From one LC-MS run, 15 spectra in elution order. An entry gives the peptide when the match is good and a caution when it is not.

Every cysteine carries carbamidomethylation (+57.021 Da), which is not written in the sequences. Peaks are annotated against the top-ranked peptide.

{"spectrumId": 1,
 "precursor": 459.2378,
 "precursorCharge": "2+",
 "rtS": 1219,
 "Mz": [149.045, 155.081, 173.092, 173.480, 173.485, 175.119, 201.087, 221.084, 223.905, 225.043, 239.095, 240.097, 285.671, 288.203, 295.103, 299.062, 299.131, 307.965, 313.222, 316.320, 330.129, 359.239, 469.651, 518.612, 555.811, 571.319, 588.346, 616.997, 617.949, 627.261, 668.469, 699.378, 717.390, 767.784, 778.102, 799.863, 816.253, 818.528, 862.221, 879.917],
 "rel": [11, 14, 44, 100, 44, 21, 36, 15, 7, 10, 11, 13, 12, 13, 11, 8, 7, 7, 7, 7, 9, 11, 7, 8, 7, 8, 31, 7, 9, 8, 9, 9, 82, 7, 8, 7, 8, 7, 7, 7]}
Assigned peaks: y1 = 175.119 | y2 = 288.203 | y3 = 359.239 | y5 = 588.346 | y6 = 717.390 | b2 = 201.087 | b3 = 330.129 | y5-NH3 = 571.319 | y5-H2O++ = 285.671 | y6-H2O = 699.378 | a2 = 173.092
Proposed sequence: AEEQTALR, 80%
Neutral mass: 916.461 Da

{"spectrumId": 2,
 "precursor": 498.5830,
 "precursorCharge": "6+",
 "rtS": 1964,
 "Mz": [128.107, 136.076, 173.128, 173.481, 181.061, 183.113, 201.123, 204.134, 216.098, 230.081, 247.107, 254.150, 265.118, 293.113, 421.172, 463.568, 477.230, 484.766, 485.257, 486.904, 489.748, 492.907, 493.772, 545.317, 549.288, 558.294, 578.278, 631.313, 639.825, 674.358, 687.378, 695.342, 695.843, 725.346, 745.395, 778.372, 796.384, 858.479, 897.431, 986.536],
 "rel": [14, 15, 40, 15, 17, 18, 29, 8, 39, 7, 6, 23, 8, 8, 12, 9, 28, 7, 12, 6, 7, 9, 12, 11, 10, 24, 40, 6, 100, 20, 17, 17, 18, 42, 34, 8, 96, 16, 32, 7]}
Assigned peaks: none
Proposed sequence: no peptide assigned
Neutral mass: 2985.454 Da
A peptide near this m/z would explain some peaks: SQYEQLAEQNRK (3+), giving b2 = 216.098 | y4 = 545.317 | y5 = 674.358 | y6 = 745.395 | y7 = 858.479 | y8 = 986.536

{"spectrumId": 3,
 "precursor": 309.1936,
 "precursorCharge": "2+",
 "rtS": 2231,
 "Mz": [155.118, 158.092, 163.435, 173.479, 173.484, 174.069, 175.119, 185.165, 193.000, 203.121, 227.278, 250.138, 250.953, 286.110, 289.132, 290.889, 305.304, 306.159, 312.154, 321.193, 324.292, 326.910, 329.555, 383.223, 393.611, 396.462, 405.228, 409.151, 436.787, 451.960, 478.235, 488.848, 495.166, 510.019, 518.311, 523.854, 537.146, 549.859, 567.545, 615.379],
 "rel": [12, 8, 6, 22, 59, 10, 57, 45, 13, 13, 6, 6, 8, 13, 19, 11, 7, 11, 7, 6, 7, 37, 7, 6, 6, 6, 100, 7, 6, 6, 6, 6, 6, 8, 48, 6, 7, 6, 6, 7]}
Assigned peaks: none
Proposed sequence: no reliable match
Neutral mass: 616.373 Da

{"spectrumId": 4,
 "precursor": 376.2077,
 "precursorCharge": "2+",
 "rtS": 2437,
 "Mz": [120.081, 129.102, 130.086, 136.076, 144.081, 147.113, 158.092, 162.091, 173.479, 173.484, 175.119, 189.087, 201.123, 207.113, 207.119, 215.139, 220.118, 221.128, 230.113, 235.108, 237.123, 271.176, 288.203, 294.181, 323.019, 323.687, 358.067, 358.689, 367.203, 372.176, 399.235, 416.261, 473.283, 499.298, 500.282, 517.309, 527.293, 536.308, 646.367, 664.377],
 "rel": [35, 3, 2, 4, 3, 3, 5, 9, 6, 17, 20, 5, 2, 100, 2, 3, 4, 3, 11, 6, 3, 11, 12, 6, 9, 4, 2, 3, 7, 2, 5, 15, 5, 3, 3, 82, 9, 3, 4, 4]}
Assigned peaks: none
Proposed sequence: no confident match
Neutral mass: 750.401 Da

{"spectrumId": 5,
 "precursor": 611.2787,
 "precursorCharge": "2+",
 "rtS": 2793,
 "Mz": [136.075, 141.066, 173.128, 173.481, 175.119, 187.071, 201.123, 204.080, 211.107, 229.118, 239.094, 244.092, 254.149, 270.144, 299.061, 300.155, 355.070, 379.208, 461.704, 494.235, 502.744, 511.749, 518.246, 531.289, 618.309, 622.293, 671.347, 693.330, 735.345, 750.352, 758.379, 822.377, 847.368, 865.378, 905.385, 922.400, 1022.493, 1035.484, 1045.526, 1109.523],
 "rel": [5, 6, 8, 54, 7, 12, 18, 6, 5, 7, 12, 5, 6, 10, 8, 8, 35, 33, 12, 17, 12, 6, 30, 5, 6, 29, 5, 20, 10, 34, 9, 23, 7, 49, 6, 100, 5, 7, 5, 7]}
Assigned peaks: none
Proposed sequence: unassigned
Neutral mass: 1220.543 Da
A peptide near this m/z would explain some peaks: ISSLSGM(+15.99)ENLR (2+), giving y1 = 175.119 | b2 = 201.123 | y4 = 531.289 | y6 = 735.345 | y7 = 822.377 | y9 = 1022.493 | y10 = 1109.523

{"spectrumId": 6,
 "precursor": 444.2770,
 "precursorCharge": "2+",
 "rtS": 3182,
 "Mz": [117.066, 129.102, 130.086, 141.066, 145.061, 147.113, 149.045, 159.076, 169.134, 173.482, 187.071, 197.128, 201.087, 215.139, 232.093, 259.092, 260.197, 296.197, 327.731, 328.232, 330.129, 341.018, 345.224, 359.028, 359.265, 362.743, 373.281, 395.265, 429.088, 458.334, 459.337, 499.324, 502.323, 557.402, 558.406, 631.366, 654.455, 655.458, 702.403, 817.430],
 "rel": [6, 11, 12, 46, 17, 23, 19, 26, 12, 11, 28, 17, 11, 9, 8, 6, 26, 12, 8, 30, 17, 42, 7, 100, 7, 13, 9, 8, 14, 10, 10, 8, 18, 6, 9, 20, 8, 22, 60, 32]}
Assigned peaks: none
Proposed sequence: unknown
Neutral mass: 886.539 Da
A peptide near this m/z would explain some peaks: SGSPVVVLK (2+), giving b2 = 145.061 | y1 = 147.113 | b3 = 232.093 | y2 = 260.197 | y3 = 359.265 | y4 = 458.334 | y5 = 557.402 | y6 = 654.455

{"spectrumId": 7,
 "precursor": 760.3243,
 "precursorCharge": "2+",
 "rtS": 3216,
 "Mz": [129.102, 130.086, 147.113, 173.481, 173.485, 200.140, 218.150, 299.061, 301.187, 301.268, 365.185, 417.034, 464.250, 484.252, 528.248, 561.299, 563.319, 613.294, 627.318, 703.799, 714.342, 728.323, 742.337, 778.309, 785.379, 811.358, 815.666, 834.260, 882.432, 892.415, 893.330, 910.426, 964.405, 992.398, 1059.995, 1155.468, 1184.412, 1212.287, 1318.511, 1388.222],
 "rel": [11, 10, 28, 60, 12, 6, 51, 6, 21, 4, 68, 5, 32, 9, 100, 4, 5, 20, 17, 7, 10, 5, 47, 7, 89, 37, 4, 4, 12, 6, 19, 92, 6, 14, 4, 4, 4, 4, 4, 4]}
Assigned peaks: none
Proposed sequence: no confident match
Neutral mass: 1518.634 Da

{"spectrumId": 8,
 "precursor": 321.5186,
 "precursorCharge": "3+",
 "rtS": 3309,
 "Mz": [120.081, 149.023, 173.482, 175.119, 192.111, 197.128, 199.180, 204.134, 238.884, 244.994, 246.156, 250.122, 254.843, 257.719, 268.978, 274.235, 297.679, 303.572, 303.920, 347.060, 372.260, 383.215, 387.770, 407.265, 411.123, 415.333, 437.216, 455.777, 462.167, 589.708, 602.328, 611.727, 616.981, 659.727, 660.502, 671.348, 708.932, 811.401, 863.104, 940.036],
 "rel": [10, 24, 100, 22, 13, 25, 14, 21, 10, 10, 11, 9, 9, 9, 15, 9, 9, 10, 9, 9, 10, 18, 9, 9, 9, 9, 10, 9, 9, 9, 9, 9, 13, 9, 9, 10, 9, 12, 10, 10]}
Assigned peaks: none
Proposed sequence: unidentified
Neutral mass: 961.534 Da

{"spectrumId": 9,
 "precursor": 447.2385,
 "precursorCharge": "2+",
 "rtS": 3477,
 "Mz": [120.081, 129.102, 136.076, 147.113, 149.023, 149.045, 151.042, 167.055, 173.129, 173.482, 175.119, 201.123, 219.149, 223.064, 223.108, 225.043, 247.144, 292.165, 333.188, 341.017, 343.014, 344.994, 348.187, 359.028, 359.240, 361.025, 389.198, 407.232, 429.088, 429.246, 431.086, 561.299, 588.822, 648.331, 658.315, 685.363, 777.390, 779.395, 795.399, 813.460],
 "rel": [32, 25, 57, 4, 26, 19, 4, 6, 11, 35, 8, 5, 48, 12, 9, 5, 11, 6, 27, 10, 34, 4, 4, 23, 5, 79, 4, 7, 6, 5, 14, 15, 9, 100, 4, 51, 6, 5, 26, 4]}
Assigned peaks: none
Proposed sequence: no confident match
Neutral mass: 892.462 Da

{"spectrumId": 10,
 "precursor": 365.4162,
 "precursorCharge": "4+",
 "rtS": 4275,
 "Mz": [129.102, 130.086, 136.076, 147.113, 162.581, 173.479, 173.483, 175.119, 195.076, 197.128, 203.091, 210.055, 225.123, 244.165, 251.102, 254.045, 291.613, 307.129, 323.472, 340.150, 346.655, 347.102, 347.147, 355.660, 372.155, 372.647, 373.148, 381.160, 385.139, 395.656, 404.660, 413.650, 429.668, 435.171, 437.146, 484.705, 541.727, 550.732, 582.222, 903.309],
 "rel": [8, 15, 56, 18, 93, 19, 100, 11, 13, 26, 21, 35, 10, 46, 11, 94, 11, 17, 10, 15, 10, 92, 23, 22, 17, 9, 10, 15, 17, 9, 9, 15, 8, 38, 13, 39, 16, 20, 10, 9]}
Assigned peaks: none
Proposed sequence: no confident match
Neutral mass: 1457.636 Da

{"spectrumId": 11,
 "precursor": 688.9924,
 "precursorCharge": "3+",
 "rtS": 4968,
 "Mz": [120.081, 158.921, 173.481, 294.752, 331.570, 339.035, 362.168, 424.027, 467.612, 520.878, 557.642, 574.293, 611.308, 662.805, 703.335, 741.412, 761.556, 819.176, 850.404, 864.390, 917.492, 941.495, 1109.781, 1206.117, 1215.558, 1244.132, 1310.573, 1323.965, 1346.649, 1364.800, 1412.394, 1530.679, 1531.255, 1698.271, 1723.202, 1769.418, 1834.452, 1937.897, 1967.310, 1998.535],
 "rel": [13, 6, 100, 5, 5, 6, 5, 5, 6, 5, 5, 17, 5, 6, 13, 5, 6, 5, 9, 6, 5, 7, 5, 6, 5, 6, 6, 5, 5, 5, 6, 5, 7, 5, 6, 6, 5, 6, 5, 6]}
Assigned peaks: none
Proposed sequence: unidentified
Neutral mass: 2063.955 Da

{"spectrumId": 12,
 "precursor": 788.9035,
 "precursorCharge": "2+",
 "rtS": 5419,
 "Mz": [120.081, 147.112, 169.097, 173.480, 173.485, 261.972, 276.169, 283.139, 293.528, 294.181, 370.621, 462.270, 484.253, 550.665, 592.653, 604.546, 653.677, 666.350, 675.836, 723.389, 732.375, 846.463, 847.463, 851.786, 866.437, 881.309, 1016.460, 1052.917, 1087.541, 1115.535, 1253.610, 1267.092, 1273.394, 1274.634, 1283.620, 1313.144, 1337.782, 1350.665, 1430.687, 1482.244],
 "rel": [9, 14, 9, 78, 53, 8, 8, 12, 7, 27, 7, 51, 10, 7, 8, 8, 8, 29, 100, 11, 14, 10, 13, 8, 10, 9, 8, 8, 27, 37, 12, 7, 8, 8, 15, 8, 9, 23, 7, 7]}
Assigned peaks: none
Proposed sequence: not identified
Neutral mass: 1575.792 Da

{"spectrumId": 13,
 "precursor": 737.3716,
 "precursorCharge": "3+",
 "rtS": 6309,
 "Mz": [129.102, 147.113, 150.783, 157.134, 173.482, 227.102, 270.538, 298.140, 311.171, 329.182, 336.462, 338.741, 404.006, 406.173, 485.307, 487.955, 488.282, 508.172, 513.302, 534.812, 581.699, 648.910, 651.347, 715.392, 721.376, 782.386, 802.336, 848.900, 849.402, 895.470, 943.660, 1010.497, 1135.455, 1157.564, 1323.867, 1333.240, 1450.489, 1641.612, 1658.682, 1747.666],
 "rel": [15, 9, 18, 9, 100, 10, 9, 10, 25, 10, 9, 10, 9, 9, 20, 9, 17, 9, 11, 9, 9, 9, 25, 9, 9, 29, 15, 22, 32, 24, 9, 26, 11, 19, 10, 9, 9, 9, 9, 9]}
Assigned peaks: none
Proposed sequence: no peptide assigned
Neutral mass: 2209.093 Da
A peptide near this m/z would explain some peaks: GVTALAPEAQNFDLMYNQVK (3+), giving y1 = 147.113 | b4 = 329.182 | y4 = 488.282 | b6 = 513.302 | y5 = 651.347 | y6 = 782.386 | y7 = 895.470 | y8 = 1010.497 | y9 = 1157.564

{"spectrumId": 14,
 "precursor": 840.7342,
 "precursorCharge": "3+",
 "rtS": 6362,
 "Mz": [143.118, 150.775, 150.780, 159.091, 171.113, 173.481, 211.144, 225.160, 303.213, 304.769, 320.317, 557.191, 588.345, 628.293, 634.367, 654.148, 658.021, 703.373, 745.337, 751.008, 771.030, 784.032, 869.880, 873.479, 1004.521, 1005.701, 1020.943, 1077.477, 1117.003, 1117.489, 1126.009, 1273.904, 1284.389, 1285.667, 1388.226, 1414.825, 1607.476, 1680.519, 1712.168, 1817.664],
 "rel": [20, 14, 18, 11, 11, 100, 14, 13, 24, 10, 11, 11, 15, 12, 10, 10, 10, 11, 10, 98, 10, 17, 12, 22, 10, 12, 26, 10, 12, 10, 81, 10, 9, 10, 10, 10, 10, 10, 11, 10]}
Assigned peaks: none
Proposed sequence: unidentified
Neutral mass: 2519.181 Da

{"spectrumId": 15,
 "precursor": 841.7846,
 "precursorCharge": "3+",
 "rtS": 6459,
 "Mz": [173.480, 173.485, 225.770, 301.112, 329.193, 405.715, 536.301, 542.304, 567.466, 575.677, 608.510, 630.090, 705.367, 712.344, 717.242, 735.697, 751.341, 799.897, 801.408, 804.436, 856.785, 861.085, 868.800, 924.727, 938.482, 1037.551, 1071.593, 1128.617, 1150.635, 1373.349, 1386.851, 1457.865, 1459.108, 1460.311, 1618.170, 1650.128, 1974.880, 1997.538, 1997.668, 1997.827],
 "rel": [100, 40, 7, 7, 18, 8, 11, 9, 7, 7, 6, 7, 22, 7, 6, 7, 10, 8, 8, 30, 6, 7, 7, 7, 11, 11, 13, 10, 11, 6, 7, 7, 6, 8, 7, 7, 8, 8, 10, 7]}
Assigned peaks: none
Proposed sequence: no confident match
Neutral mass: 2522.332 Da
A peptide near this m/z would explain some peaks: AGLLNHFNAVLNEGPAVVYNVPGR (3+), giving y3 = 329.193 | y5 = 542.304 | y6 = 705.367 | y7 = 804.436 | b9 = 938.482 | b10 = 1037.551 | y10 = 1071.593 | y11 = 1128.617 | b11 = 1150.635

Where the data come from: Species sampled: Chlamydomonas reinhardtii. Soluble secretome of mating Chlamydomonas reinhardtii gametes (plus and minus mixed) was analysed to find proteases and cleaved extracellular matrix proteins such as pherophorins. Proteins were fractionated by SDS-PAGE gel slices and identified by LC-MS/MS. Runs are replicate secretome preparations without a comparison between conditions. Protease used: trypsin. Note that the data were acquired on Orbitrap Fusion with HCD fragmentation.